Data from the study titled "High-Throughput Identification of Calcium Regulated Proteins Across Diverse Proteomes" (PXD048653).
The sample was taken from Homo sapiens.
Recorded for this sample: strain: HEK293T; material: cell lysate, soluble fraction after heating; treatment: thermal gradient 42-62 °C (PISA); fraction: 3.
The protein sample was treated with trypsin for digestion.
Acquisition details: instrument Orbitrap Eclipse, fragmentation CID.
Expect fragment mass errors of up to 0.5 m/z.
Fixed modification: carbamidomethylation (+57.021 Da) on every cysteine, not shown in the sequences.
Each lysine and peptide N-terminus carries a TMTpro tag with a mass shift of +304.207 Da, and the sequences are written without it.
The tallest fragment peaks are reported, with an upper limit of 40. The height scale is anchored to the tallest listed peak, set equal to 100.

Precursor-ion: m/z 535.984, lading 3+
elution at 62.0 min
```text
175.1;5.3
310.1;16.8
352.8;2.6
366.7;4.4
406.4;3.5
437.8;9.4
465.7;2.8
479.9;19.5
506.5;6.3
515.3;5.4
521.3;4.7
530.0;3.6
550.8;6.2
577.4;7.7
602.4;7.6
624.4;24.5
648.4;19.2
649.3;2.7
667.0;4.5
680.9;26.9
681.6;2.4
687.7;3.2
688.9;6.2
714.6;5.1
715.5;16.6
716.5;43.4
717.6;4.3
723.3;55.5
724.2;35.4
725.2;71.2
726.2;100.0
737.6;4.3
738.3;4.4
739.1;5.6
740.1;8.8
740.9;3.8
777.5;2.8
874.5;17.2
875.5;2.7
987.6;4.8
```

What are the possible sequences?
TGRLPEAAFLAR
How sure: 0.99

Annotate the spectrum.
175.1 (y1), 310.1 (b3++), 406.4 (b1), 437.8 (y8++), 479.9 (b6++), 515.3 (b7++), 530.0 (p-H2O+++), 550.8 (b8++), 577.4 (y5), 602.4 (b3-NH3), 624.4 (b9++), 648.4 (y6), 649.3 (y6 M+1), 680.9 (b10++), 715.5 (b4-NH3), 716.5 (b11++), 777.5 (y7), 874.5 (y8), 875.5 (y8 M+1), 987.6 (y9)

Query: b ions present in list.
b1, b3, b6, b7, b8, b9, b10 and b11.

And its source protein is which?
Coatomer subunit beta' (COPB2, P35606), residues 748 to 759.

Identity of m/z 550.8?
Peak at m/z 550.8, assigned b8++: the first 8 residues (TGRLPEAA), charge 2+.

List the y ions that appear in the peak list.
y1, y5, y6, y7, y8 and y9.